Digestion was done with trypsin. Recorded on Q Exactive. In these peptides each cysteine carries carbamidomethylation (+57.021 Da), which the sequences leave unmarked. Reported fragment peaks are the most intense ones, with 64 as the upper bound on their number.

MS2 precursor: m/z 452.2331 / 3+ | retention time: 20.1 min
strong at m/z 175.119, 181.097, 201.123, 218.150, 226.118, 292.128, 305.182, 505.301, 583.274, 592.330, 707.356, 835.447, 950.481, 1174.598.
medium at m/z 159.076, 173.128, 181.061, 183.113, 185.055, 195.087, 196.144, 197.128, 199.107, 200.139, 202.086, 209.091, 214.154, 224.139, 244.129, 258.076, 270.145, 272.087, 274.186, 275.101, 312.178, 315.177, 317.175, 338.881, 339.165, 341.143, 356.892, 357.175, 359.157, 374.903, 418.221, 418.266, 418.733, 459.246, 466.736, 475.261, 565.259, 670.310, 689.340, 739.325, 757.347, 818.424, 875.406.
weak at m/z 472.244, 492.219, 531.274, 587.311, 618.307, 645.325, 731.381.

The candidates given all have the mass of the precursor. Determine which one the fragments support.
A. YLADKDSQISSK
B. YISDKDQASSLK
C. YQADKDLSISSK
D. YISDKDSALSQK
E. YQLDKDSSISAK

Best fit: E

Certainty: 0.99
Peak labels: y7 (707.36) | y3 (305.18) | y9 (950.48) | y6 (592.33) | y11-NH3 (1174.60) | y8 (835.45) | y2 (218.15) | b2 (292.13) | y5 (505.30) | y2-NH3 (201.12) | y7-H2O (689.34) | b2-NH3 (275.10) | int(DK) (244.13) | y8-NH3 (818.42) | y4 (418.27) | y2-H2O (200.14) | int(DKD) (359.16) | y9-H2O 2+ (466.74) | int(QLD) (357.18) | int(SA) (159.08) | y11-H2O 2+ (587.31) | int(LDKD) (472.24)